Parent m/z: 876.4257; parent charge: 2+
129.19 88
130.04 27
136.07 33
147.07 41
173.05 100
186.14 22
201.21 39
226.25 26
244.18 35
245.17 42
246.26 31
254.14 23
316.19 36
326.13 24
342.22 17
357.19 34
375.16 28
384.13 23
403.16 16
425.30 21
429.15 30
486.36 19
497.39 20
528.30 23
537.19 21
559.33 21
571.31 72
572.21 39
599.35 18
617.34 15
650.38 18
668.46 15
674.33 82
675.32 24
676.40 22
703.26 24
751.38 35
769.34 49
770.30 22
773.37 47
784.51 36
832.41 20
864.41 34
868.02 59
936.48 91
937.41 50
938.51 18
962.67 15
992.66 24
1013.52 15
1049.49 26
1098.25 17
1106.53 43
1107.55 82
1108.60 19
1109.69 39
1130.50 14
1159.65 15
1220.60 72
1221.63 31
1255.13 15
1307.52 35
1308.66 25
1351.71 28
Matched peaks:
147.07  y1+ +K
375.16  y3+ +EV
571.31  y5+ +PV
674.33  y6+ +C
773.37  y7+ +V
936.48  y8+ +Y
1049.49  y9+ +L
1106.53  y10+ +G
1220.60  y11+ +N
1307.52  y12+ +S
201.21  b2+ +SI
316.19  b3+ +D
703.26  b7+
173.05  a2+
136.07  Imm-Y
675.32  y6+ isotope
937.41  y8+ isotope
1221.63  y11+ isotope
1308.66  y12+ isotope
Leading candidate: SIDESNGLYVCPVEVK
ID confidence: firm, 99%
Not ruled out: none
Formula: C76H122N18O27S
Mass error: -4.5 ppm
Matched intensity: 42%
Bonds covered: 12 of 15
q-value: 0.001
Observed mass: 1750.837 Da

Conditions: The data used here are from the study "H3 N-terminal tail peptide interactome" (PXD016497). Sample organism: Xenopus laevis. The proteins underwent trypsin digestion. Data were collected with HCD fragmentation on Orbitrap Fusion. Low-resolution MS/MS; allow 0.5 m/z on fragment masses.